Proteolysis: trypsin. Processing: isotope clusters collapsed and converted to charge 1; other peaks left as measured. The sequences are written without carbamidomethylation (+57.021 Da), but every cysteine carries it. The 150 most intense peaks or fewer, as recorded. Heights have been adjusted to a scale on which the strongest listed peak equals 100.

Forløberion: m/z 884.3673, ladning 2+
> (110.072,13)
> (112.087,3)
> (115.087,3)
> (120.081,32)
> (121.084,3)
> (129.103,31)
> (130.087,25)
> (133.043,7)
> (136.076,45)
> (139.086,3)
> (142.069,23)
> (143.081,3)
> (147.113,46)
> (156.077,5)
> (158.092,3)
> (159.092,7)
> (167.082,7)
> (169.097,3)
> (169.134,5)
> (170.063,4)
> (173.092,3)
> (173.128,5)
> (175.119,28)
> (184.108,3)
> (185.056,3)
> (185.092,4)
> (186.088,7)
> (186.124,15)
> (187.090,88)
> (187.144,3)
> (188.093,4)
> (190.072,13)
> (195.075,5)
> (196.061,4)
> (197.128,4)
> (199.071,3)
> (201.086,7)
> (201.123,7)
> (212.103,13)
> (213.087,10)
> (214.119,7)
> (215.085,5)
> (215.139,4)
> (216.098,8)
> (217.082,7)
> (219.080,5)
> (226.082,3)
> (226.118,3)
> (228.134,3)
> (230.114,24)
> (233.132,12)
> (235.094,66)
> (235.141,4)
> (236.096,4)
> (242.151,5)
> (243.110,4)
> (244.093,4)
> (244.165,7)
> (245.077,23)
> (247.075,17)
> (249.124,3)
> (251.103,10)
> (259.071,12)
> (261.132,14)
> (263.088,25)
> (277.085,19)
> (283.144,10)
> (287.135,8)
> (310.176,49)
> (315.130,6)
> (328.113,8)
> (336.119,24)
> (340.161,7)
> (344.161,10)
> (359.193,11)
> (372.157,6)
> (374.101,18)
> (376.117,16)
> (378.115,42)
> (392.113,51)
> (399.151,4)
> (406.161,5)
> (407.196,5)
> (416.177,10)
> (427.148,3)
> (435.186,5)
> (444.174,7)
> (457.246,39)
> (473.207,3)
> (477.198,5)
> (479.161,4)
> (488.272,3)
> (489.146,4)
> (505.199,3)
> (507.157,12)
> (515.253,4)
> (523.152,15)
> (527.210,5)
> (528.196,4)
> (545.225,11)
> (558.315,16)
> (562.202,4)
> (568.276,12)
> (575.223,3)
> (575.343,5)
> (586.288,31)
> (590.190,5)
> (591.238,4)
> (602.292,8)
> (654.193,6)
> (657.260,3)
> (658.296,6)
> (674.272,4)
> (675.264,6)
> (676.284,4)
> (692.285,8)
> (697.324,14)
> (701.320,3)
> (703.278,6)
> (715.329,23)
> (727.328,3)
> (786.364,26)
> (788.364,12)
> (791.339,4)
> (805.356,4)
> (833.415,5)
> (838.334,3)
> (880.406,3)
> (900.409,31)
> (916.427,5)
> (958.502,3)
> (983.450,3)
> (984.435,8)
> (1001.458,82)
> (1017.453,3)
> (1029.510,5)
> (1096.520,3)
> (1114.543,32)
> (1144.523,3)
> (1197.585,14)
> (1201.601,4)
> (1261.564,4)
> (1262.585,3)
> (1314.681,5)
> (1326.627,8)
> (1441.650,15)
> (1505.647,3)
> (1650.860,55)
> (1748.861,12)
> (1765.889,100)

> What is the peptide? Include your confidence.
MMDEM[Oxidation]ITNAEEFYK
Assignment confidence: almost certain, 99%

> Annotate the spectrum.
147.113 = y1+ +K | 310.176 = y2+ +Y | 457.246 = y3+ +F | 586.288 = y4+ +E | 715.329 = y5+ +E | 786.364 = y6+ +A | 900.409 = y7+ +N | 1001.458 = y8+ +T | 1114.543 = y9+ +I | 1505.647 = y12+ +DEM[Oxidation] | 263.088 = b2+ +MM | 378.115 = b3+ +D | 507.157 = b4+ +E | 654.193 = b5+ +M[Oxidation] | 129.103 = y1-H2O+ | 130.087 = y1-NH3+ | 568.276 = y4-H2O+ | 697.324 = y5-H2O+ | 983.450 = y8-H2O+ | 984.435 = y8-NH3+ | 1197.585 = y10-CH4SO+ | 1326.627 = y11-CH4SO+ | 1441.650 = y12-CH4SO+ | 245.077 = b2-H2O+ | 489.146 = b4-H2O+ | 703.278 = b6-CH4SO+ | 235.094 = a2+ | 479.161 = a4+ | 158.092 = int(NA-CO) | 173.092 = int(AE-CO) | 186.088 = int(NA) | 187.144 = int(IT-CO) | 197.128 = int(IT-H2O) | 201.086 = int(AE) | 215.139 = int(IT) | 216.098 = int(TN) | 219.080 = int(MD-CO) | 247.075 = int(MD) | 277.085 = int(EM[Oxidation]) | 287.135 = int(TNA) | 315.130 = int(NAE) | 374.101 = int(DEM[Oxidation]-H2O) | 376.117 = int(MDE) | 392.113 = int(DEM[Oxidation]) | 406.161 = int(EEF) | 416.177 = int(TNAE) | 444.174 = int(NAEE) | 477.198 = int(AEEF) | 505.199 = int(DEM[Oxidation]I) | 523.152 = int(MDEM[Oxidation]) | 120.081 = F immonium | 136.076 = Y immonium | 121.084 = F immonium 13C | 236.096 = a2+ 13C

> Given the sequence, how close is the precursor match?
By calculation the m/z is 884.3673, which means an error of -0.1 ppm.

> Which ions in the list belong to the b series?
b2, b3, b4 and b5.

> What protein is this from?
serine--tRNA ligase (SFRICE_019475, A0A2H1WKB7, Spodoptera frugiperda), residues 352 to 365.

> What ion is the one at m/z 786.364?
That peak, m/z 786.364, is y6+: the last 6 residues (AEEFYK), charge 1+.